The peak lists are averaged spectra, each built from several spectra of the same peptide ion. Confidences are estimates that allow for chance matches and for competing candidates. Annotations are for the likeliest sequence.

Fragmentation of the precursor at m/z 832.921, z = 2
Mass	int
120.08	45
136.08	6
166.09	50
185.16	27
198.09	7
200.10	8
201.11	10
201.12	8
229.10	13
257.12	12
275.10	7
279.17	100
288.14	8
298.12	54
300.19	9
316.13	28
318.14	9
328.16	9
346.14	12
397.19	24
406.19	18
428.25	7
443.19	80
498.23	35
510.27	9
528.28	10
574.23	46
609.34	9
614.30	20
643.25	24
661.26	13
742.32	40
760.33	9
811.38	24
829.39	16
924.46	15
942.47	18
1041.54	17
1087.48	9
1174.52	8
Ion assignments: 120.08 immonium F, 136.08 immonium Y, 166.09 y1, 200.10 int. AQ, 201.11 int. PM-CO, 201.12 int. SL, 229.10 int. PM, 257.12 int. QQ, 275.10 b2, 279.17 y2, 298.12 int. PMS-H2O, 300.19 int. SLV, 316.13 int. PMS, 318.14 a3, 328.16 int. AQQ, 346.14 b3, 428.25 int. QSLV, 443.19 b4, 574.23 b5, 614.30 int. PMSVAQ, 643.25 b6-H2O, 661.26 b6, 742.32 b7-H2O, 760.33 b7, 1087.48 b10, 1174.52 b11
Shortlist: {"Q[-17.0265]YAPMSVAQQSLVLF": "99%"}
Modified residues: cyclisation to pyroglutamate on Q1
Chemical formula: C77H117N17O22S
Explained intensity: 73%
Backbone bonds with an ion: 10 of 14
Species: Escherichia coli

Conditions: Source species: Escherichia coli. For these spectra the fragmentation method was HCD.